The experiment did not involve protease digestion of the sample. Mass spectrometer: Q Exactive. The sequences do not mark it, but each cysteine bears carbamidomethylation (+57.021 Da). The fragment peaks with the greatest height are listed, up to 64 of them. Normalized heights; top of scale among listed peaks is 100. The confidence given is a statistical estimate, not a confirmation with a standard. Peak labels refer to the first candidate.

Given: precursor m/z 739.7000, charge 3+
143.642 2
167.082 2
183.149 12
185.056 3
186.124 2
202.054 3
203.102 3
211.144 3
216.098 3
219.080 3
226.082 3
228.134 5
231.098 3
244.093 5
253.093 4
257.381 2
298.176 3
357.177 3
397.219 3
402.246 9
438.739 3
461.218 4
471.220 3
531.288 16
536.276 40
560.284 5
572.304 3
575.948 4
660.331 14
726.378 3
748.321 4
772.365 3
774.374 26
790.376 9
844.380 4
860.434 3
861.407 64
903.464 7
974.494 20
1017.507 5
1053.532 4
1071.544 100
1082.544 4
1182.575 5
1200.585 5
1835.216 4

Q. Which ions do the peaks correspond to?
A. 402.246 y3+ +RNL | 531.288 y4+ +E | 660.331 y5+ +E | 774.374 y6+ +N | 861.407 y7+ +S | 974.494 y8+ +L | 1071.544 y9+ +P | 536.276 y9++ | 1200.585 y10+ +E | 219.080 b2+ +AM(+15.99) | 461.218 b4+ +KN | 560.284 b5+ +V | 790.376 b7+ +TE | 903.464 b8+ +L | 1017.507 b9+ +N | 228.134 y2-H2O+ | 844.380 y7-NH3+ | 1053.532 y9-H2O+ | 1182.575 y10-H2O+ | 397.219 b4-CH4SO+ | 726.378 b7-CH4SO+ | 772.365 b7-H2O+ | 1082.544 b10-CH4SO+ | 183.149 internal PL-CO | 203.102 internal TE-CO | 211.144 internal PL | 216.098 internal NE-CO | 226.082 internal NE-H2O | 231.098 internal TE | 244.093 internal NE | 298.176 internal PLS | 357.177 internal ELN

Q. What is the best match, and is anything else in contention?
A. AM(+15.99)KNVTELNEPLSNEERNL 0.99

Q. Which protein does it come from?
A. 14-3-3 protein gamma (Ywhag, P61982, Mus musculus), residues 26 to 44.

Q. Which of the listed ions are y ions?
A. y3, y4, y5, y6, y7, y8, y9 and y10.